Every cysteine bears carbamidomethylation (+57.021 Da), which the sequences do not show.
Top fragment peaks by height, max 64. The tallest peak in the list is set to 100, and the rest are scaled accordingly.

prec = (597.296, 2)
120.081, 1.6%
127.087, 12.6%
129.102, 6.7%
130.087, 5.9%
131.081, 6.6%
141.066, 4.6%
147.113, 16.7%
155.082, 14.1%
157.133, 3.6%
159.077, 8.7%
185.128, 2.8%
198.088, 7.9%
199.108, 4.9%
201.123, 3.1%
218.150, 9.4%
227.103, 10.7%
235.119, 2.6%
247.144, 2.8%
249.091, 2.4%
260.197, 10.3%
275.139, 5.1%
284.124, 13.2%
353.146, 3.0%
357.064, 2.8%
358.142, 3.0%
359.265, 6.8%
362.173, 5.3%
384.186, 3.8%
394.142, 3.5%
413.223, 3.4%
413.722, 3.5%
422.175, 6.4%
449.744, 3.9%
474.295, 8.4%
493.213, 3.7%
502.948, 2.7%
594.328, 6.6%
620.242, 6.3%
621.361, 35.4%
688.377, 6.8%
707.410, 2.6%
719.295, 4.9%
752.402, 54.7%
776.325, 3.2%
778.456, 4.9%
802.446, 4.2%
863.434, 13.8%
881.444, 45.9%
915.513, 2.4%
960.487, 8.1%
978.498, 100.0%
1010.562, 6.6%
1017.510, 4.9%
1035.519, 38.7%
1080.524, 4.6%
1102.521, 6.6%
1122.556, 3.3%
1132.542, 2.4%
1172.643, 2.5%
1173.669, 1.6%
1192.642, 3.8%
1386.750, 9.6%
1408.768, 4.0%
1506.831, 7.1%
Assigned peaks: 978.498 y8 | 752.402 y6 | 881.444 y7 | 1035.519 y9 | 621.361 y5 | 147.113 y1 | 155.082 internal GP | 863.434 y7-H2O | 284.124 internal GPE | 127.087 internal GP-CO | 227.103 internal PE | 260.197 y2 | 159.077 b2 | 474.295 y4 | 960.487 y8-H2O | 198.088 b3-H2O | 359.265 y3 | 129.102 y1-H2O | 131.081 a2 | 620.242 internal PEMFD | 130.087 y1-NH3 | 362.173 internal FDV | 1017.510 y9-H2O | 199.108 internal PE-CO | 141.066 b2-H2O | 493.213 internal MFDV | 394.142 internal MFD | 1122.556 y10 | 358.142 internal PEM | 120.081 immonium F
Call: ASGPEMFDVIK
Estimated probability: 99%
Chemical formula: C53H84N12O17S | Calculated mass: 1192.5798 Da

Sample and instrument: The study covers Spodoptera frugiperda and Trichoplusia ni. Recorded for this sample: strain: High Five; material: cells; extract: tryptic peptides, high pH reversed-phase prefractionated; method: MaxQuant Andromeda peak list, HCD FTMS. The digestion used trypsin. Multiply charged fragments may be listed at their singly charged m/z, since the data were charge-deconvoluted.